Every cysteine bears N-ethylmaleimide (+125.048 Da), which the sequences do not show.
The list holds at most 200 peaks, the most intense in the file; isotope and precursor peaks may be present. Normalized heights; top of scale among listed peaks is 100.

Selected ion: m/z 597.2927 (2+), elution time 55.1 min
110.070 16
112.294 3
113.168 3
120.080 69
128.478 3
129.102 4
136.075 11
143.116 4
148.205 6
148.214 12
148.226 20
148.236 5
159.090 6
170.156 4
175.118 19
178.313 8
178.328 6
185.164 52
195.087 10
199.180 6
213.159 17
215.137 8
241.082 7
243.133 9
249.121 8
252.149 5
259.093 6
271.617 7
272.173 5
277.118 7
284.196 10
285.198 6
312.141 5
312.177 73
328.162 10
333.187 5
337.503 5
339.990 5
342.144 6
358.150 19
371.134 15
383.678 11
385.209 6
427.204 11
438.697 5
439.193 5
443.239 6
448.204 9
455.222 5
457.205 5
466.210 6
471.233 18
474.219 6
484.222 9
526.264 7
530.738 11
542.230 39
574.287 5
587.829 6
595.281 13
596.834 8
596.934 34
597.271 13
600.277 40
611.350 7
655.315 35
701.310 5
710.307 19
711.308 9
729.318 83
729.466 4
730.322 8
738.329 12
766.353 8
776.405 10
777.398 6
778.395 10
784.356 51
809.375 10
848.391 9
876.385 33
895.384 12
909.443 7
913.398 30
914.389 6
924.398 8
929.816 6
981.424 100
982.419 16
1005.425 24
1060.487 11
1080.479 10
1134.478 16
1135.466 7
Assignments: y1 +R (175.118), y3 +SA (333.187), y5 +FD (595.281), y6 +D (710.307), y7 +V (809.375), y8 +D (924.398), y9 +G (981.424), b2 +LV (213.159), b4 +GD (385.209), a2 (185.164), F immonium (120.080), y6 isotope (711.308), y9 isotope (982.419)
Proposed peptide: LVGDVDFDSAR
Est. probability: 0.99
Modified residues: none; Error: -1.3 ppm; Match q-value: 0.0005; Measured neutral mass: 1192.571 Da; Residues whose order the peaks leave open: L1-V2, F7-D8, S9-A10

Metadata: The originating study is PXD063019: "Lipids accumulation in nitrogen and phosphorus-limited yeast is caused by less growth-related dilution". Organisms in this study: Yarrowia lipolytica and Rhodotorula toruloides. Recorded for this sample: strain: IFO0880; material: cells; method: label-free data-dependent acquisition, Orbitrap Fusion Lumos. The proteins underwent trypsin digestion. Fragmentation used: HCD.